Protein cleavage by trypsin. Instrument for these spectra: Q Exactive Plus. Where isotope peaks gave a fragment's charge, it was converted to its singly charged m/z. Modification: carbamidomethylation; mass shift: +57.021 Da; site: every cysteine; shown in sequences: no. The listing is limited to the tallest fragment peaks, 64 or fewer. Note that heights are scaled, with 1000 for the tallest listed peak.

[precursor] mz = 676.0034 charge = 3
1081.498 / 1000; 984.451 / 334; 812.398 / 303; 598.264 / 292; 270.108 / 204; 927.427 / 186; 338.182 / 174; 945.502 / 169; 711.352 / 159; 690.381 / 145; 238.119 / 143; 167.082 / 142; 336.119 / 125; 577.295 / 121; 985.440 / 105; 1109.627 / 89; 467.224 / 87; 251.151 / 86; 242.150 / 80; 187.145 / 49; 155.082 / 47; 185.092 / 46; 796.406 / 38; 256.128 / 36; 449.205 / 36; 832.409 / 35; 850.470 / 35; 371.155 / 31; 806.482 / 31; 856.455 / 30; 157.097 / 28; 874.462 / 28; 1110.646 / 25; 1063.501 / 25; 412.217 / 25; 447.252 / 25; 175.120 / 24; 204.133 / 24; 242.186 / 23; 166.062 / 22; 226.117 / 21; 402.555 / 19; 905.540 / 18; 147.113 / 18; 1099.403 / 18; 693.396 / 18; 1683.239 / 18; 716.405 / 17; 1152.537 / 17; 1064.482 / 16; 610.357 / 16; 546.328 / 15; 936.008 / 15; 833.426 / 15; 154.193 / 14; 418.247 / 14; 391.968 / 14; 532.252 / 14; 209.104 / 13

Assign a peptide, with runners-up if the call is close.
LKDGYLPSAPGDTLMEYR
Confidence in the match: confident

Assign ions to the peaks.
175.120 is y1+, 338.182 is y2+, 467.224 is y3+, 598.264 is y4+, 711.352 is y5+, 812.398 is y6+, 927.427 is y7+, 984.451 is y8+, 1081.498 is y9+, 1152.537 is y10+, 242.186 is b2+, 577.295 is b5+, 690.381 is b6+, 874.462 is b8+, 945.502 is b9+, 1063.501 is y9-H2O+, 1064.482 is y9-NH3+, 532.252 is y9-H2O++, 856.455 is b8-H2O+, 155.082 is PG internal, 157.097 is PS-CO internal, 167.082 is PS-H2O internal, 185.092 is PS internal, 226.117 is APG internal, 238.119 is PSA-H2O internal, 256.128 is PSA internal, 270.108 is PGD internal, 336.119 is DGY internal, 371.155 is PGDT internal, 449.205 is DGYL internal

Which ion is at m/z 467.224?
m/z 467.224 is identified as y3+, representing the last 3 residues (EYR), charge 1+.

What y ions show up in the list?
y1, y2, y3, y4, y5, y6, y7, y8, y9 and y10.